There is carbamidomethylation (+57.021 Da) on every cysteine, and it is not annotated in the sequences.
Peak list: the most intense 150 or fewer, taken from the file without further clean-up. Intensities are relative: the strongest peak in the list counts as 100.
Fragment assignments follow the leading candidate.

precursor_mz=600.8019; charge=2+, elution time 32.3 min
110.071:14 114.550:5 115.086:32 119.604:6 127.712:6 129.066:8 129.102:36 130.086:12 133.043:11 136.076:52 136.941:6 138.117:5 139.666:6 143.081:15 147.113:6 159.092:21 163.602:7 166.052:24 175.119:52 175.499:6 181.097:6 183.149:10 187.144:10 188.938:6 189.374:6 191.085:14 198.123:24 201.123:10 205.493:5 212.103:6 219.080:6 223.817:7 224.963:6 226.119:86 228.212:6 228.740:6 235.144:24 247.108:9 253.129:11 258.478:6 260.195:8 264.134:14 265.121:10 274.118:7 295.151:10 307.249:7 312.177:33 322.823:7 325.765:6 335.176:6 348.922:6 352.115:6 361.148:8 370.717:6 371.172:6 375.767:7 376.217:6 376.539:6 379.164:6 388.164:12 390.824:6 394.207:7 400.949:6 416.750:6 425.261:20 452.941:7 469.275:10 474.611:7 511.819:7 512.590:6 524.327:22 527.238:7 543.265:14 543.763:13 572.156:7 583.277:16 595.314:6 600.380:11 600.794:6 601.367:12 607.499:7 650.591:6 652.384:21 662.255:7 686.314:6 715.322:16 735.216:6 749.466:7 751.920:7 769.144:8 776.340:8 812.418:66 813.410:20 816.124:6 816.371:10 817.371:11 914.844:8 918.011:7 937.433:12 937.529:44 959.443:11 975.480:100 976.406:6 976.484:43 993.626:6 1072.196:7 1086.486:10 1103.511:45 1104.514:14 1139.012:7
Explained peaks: 175.119 is y1, 312.177 is y2, 425.261 is y3, 524.327 is y4, 652.384 is y5, 812.418 is y6, 975.480 is y7, 226.119 is b2, 776.340 is b6, 295.151 is y2-NH3, 371.172 is b3-H2O, 198.123 is a2, 388.164 is CQV internal, 110.071 is imm(H), 133.043 is imm(C(cam)), 136.076 is imm(Y), 976.484 is y7 iso1
Suggested sequence: PQYCQVIHR
Assignment confidence: firm
Mods: only the fixed ones; Formula: C52H81N17O14S; Theoretical neutral mass: 1199.5870 Da; Precursor error: +1.9 ppm; Matched intensity: 39%; Backbone bonds with an ion: 7 of 8; Taxon: Homo sapiens; Residues whose order the peaks leave open: P1-Q2

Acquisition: The sample was prepared from Homo sapiens. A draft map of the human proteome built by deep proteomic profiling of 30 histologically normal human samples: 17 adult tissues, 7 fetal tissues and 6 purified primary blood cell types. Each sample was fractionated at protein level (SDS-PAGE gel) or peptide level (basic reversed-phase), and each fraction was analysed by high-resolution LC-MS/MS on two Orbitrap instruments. Sample conditions: clinical group: histologically normal; time: adult; material: ovary; extract: basic reversed-phase peptide fractionation; method: basic reversed-phase fractionation, LTQ Orbitrap Elite; fraction: 01. The spectra were recorded with HCD fragmentation.